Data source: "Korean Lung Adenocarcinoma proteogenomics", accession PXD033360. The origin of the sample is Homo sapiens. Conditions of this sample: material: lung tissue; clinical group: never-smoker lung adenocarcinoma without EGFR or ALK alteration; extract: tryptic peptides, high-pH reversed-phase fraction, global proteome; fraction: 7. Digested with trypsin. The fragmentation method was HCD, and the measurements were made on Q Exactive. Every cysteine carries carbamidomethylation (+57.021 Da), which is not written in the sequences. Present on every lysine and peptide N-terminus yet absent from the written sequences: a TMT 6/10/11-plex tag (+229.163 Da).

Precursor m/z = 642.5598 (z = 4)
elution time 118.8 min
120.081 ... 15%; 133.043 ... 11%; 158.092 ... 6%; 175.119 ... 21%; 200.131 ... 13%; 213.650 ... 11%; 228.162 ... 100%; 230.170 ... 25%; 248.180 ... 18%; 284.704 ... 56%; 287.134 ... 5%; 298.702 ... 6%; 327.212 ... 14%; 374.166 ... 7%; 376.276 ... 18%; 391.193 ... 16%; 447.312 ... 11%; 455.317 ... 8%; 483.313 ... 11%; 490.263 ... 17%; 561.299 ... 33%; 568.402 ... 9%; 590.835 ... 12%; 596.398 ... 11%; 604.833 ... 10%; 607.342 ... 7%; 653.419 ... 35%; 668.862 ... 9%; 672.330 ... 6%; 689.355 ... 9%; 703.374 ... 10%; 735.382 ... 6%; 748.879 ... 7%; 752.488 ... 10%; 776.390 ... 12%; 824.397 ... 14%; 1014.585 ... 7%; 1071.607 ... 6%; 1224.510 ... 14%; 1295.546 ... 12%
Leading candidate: GM(ox)LLGVFDGHAGCACSQAVSER (confidence 90%)
Mods: oxidation on M2
Molecular formula: C103[13C]4H172N31[15N]O35S3
Precursor mass error: +6.7 ppm
Matched intensity: 46%
Cleavages seen: 8 of 21
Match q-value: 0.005
Taxon: Homo sapiens
Measured neutral mass: 2566.210 Da
Marked peaks: 653.42 b5-CH4SO+; 561.30 y5+; 230.17 whole tag; 175.12 y1+; 490.26 y4+; 391.19 y3+; 120.08 F immonium; 1224.51 y11+; 776.39 y7+; 1295.55 y12+; 133.04 C(cam) immonium; 596.40 b4-CH4SO+; 483.31 b3-CH4SO+; 752.49 b6-CH4SO+; 689.36 y6+; 374.17 y3-NH3+; 1014.59 b8-CH4SO+; 672.33 y6-NH3+; 1071.61 b9-CH4SO+; 158.09 y1-NH3+; 287.13 y2-NH3+